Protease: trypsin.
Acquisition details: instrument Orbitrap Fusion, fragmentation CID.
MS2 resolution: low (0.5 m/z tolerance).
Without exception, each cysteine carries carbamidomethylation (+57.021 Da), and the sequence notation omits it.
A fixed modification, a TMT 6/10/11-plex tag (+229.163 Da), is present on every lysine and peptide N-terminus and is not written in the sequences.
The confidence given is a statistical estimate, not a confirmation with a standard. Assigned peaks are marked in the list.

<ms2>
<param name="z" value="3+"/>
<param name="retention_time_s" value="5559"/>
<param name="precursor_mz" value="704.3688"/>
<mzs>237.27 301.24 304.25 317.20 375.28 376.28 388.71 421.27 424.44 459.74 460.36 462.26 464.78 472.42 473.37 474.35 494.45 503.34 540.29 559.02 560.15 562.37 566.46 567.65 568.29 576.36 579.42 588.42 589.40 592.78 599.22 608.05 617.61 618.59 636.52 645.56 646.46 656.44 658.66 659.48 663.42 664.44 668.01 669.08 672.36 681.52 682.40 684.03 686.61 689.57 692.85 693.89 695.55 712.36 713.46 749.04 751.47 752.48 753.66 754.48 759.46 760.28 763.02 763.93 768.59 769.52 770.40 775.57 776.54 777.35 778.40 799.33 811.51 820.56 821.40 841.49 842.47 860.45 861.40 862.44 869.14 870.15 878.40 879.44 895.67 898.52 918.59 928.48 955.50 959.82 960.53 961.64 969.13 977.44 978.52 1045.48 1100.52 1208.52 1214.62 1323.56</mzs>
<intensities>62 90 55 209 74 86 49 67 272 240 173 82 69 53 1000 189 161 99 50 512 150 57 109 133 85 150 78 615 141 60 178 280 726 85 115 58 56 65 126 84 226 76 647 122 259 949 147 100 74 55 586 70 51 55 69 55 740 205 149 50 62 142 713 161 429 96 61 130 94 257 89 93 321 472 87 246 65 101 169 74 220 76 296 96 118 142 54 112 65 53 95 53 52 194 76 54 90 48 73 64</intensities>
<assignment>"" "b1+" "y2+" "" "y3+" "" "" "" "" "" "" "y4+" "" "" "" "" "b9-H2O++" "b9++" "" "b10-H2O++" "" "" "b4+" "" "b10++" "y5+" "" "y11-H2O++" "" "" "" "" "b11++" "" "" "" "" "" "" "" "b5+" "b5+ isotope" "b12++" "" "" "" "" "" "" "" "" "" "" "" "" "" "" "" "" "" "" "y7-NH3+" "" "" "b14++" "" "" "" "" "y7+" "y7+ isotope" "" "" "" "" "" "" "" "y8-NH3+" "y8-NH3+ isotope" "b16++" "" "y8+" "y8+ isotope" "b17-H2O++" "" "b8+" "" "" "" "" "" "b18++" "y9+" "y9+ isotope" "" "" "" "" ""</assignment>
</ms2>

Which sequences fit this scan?
APPAPLAASEVTNSNSAER - confident